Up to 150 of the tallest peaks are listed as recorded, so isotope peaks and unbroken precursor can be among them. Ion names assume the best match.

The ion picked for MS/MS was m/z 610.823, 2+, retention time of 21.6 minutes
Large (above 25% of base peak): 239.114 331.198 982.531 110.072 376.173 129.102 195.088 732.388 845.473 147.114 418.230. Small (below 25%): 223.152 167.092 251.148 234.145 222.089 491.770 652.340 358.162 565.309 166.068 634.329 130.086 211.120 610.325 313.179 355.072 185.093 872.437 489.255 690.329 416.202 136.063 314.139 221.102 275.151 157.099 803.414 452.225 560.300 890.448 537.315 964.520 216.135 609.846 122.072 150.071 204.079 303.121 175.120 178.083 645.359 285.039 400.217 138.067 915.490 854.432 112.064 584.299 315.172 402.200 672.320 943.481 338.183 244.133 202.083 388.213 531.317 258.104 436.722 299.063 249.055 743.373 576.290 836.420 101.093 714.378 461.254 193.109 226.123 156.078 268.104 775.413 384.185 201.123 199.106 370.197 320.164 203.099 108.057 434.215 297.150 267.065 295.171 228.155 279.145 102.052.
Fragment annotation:
110.072: Imm-H
129.102: y(1)-H2O
130.086: y(1)-NH3
147.114: y(1)
185.093: internal SP
201.123: internal IS
202.083: internal SN
211.120: a(2)
216.135: y(2)-H2O
221.102: b(2)-H2O
234.145: y(2)
239.114: b(2)
251.148: internal HI
331.198: y(3)
338.183: internal HIS
358.162: b(3)-H2O
376.173: b(3)
400.217: y(4)-H2O
402.200: internal SNIS
418.230: y(4)
436.722: b(8)-H2O 2+
452.225: internal HISN
489.255: b(4)
491.770: y(9) 2+
531.317: y(5)
560.300: y(10) 2+
576.290: b(5)
645.359: y(6)
672.320: b(6)-H2O
690.329: b(6)
714.378: y(7)-H2O
732.388: y(7)
803.414: b(7)
845.473: y(8)
872.437: b(8)-H2O
890.448: b(8)
964.520: y(9)-H2O
982.531: y(9)
Proposed sequence: THHISNISPSK, probability 99%
Elemental formula: C52H85N17O17 | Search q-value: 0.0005 | Protein match: Sn-2 protein (LOC102584942, M0ZQZ3) | Protein's organism: Solanum tuberosum | Order not fixed by the main ion series: none

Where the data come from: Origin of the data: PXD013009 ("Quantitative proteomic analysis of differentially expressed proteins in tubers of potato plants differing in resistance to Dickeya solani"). Organism(s): Solanum tuberosum. Lyophilized tuber tissue solubilized in ammonium bicarbonate/SDS, acetone precipitated, Lys-C and trypsin digested; nanoACQUITY BEH C18 nano-LC (5-35% acetonitrile, 180 min) coupled to Q Exactive, data-dependent MS/MS. Recorded for this sample: material: tuber tissue. Proteins were digested with trypsin. Instrument: Q Exactive.